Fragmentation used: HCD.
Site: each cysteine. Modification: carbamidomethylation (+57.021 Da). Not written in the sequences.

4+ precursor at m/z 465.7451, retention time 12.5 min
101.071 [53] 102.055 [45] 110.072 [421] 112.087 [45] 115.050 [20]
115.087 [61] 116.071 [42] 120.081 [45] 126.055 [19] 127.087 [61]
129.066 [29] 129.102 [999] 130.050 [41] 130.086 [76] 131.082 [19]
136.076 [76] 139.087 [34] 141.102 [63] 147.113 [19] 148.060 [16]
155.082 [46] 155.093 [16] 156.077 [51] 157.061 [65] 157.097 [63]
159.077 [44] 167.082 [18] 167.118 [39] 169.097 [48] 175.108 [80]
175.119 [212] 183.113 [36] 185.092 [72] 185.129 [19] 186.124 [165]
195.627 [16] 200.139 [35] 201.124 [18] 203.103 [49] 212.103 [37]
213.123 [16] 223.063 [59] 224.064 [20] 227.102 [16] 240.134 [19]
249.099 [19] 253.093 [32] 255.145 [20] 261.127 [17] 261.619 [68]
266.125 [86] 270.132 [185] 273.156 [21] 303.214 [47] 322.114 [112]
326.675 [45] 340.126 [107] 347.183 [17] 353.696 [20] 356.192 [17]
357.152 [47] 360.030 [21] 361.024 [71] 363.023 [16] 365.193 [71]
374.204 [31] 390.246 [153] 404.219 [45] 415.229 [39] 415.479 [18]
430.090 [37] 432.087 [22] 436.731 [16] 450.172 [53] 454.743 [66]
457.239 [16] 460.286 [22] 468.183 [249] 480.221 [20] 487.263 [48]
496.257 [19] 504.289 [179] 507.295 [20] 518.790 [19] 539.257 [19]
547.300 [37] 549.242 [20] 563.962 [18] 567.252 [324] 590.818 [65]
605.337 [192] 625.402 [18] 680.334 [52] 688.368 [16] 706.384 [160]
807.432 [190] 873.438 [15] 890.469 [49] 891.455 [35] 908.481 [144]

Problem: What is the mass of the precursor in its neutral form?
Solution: Neutral mass = 4 × (m/z − 1.00728) = 1858.951 Da.

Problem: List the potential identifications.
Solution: SDHQVLSGKTTTTNSKR - very high, 99%

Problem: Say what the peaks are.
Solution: y1 175.119 | y2 303.214 | y3 390.246 | y3(2+) 195.627 | y4 504.289 | y5 605.337 | y6 706.384 | y6(2+) 353.696 | y7 807.432 | y7(2+) 404.219 | y8 908.481 | y8(2+) 454.743 | y9(2+) 518.790 | y10(2+) 547.300 | y11(2+) 590.818 | y15(4+) 415.229 | b3 340.126 | b4 468.183 | b5 567.252 | b6 680.334 | y4-17 487.263 | y6-18 688.368 | y8-18 890.469 | y8-17 891.455 | b3-18 322.114 | b4-18 450.172 | b5-18 549.242 | a5 539.257 | int TT-28 175.108 | int LS-18 183.113 | int TT-18 185.092 | int GK 186.124 | int LS 201.124 | int TT 203.103 | int DH 253.093 | int SGK-18 255.145 | int HQ 266.125 | int SGK 273.156 | int HQV 365.193 | int SGKT 374.204 | int DHQV 480.221 | immonium Q 101.071 | immonium H 110.072 | immonium R-17 112.087 | y15(4+) iso1 415.479